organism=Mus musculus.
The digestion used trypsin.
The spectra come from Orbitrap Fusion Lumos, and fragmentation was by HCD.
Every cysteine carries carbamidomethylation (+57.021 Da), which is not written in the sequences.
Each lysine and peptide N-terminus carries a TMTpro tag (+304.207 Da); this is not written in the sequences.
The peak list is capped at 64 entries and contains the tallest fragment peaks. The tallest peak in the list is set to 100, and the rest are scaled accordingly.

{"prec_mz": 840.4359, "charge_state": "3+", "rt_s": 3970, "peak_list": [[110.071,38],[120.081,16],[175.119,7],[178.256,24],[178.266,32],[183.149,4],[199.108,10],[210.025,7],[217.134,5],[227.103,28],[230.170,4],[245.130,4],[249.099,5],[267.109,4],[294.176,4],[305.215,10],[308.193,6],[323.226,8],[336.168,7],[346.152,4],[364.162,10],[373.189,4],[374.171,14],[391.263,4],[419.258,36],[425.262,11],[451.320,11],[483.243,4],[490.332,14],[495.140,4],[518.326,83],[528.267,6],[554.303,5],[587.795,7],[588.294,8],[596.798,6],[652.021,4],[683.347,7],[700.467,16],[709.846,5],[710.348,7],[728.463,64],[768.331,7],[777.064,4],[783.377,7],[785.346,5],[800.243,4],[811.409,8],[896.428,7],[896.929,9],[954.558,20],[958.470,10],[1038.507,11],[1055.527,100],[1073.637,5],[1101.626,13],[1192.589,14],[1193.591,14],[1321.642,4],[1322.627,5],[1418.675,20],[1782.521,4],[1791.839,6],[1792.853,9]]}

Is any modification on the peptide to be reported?
No, none to report.

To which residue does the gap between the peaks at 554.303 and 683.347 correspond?
The residue matching the gap of 129.044 is glutamate (E), residue mass 129.043.

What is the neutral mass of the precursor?
Applying (m/z − 1.00728) × 3 yields 2518.286 Da.

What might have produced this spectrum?
NVPLPEFPEHPFQEEHLR
Confidence: confident

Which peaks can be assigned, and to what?
H immonium 110.071; F immonium 120.081; y1 175.119; internal PE-CO 199.108; internal FP-CO 217.134; internal PE 227.103; internal FP 245.130; internal EH-H2O 249.099; internal EH 267.109; tag ion 305.215; internal PEH-H2O 346.152; internal PEH 364.162; internal PFQ 373.189; internal PEF 374.171; a1 391.263; b1 419.258; y3 425.262; a2 490.332; b2 518.326; y8²⁺ 528.267; y4 554.303; y9-H2O²⁺ 587.795; y9-H2O²⁺+i 588.294; y9²⁺ 596.798; y5 683.347; a4 700.467; y11²⁺ 709.846; y11²⁺+i 710.348; b4 728.463; internal PFQEEH 768.331; y12²⁺ 783.377; y6 811.409; y14²⁺ 896.428; y14²⁺+i 896.929; b6 954.558; y7 958.470; y8-NH3 1038.507; y8 1055.527; a7 1073.637; b7 1101.626; y9 1192.589; y9+i 1193.591; y10 1321.642; y11 1418.675; y14 1791.839; y14+i 1792.853

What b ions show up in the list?
b1, b2, b4, b6 and b7.

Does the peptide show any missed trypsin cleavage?
The peptide contains none.

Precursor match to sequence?
The error is -2.8 ppm relative to the theoretical m/z of 840.4383.